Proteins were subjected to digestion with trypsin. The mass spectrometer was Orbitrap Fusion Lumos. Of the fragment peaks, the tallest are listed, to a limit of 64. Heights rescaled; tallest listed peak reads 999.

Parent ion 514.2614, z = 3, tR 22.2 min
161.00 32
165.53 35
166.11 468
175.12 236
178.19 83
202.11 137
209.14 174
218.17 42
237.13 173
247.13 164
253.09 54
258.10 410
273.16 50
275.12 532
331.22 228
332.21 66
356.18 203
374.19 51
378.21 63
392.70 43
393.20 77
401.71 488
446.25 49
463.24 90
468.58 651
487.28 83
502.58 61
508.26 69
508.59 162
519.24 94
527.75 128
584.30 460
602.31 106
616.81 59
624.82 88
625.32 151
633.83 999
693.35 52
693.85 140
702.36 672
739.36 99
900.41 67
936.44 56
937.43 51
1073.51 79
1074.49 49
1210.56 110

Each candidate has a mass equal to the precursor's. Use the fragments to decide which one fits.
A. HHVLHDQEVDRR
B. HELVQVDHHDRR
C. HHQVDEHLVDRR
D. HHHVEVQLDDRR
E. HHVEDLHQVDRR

HHVLHDQEVDRR (A). How many b and y ions match? 15 for A, 6 for B, 9 for C, 10 for D and 11 for E.

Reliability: secure, 99%
Explained peaks:
175.12: y1+
331.22: y2+
166.11: y2++
446.25: y3+
273.16: y4++
401.71: y6++
527.75: y8++
584.30: y9++
633.83: y10++
702.36: y11++
468.58: y11+++
275.12: b2+
374.19: b3+
487.28: b4+
739.36: b6+
1210.56: b10+
392.70: y6-H2O++
393.20: y6-NH3++
900.41: y7-NH3+
519.24: y8-NH3++
624.82: y10-H2O++
625.32: y10-NH3++
693.35: y11-H2O++
356.18: b3-H2O+
247.13: a2+
508.26: precursor-H2O+++
508.59: precursor-NH3+++
209.14: int HV-CO
237.13: int HV
253.09: int HD